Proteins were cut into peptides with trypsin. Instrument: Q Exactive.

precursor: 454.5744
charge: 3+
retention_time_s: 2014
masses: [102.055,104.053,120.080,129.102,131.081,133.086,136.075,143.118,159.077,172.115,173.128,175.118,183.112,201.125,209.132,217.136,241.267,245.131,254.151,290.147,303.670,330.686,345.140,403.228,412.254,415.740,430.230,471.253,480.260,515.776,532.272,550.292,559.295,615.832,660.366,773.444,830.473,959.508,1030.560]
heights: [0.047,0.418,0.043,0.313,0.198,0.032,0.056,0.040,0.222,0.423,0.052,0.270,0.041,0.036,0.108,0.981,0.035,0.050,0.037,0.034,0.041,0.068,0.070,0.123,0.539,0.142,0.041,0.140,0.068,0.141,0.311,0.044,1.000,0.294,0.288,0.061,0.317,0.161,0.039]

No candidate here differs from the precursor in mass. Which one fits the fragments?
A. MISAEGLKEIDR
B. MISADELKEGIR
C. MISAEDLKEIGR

A
The number of matched b and y ions is 16 for A, 8 for B and 10 for C.

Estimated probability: 99%
Ions assigned:
m/z 102.055: immonium E
m/z 104.053: immonium M
m/z 131.081: int. SA-CO
m/z 159.077: int. SA
m/z 173.128: int. IS-CO
m/z 175.118: y1
m/z 183.112: int. IS-H2O
m/z 201.125: int. IS
m/z 217.136: a2
m/z 245.131: b2
m/z 290.147: y2
m/z 330.686: y5++
m/z 345.140: int. SAEG
m/z 403.228: y3
m/z 415.740: y7++
m/z 471.253: y8-H2O++
m/z 480.260: y8++
m/z 515.776: y9++
m/z 532.272: y4
m/z 550.292: y10-H2O++
m/z 559.295: y10++
m/z 615.832: y11++
m/z 660.366: y5
m/z 773.444: y6
m/z 830.473: y7
m/z 959.508: y8
m/z 1030.560: y9